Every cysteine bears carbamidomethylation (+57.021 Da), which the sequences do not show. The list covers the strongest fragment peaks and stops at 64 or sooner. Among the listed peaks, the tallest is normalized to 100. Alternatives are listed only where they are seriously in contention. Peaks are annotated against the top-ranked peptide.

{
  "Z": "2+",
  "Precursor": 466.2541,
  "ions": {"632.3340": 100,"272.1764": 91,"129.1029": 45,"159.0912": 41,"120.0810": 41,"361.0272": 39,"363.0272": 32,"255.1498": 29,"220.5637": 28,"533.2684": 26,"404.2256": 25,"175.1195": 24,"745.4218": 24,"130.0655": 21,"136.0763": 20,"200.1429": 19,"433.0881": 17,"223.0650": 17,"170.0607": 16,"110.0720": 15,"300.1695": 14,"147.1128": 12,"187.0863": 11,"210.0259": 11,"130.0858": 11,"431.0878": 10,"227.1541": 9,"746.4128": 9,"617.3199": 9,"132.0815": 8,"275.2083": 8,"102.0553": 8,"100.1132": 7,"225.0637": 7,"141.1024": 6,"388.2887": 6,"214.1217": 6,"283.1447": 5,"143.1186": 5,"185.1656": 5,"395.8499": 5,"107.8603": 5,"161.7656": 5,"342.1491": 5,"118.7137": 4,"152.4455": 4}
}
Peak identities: 175.1195: y1, 404.2256: y4, 533.2684: y5, 632.3340: y6, 745.4218: y7, 300.1695: b2, 272.1764: a2, 102.0553: E immonium, 159.0912: W immonium
Possible peptides:
  WIVEAASR (confidence 99%)
Modifications: none | Chemical formula: C42H66N12O12 | Theoretical neutral mass: 930.4923 Da | Intensity explained: 41% | Bond coverage: 5 of 7 | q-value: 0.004 | Neutral mass: 930.494 Da

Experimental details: For digestion, trypsin was used. The measurements were made on Orbitrap Fusion. Processing: isotope clusters collapsed and converted to charge 1; other peaks left as measured.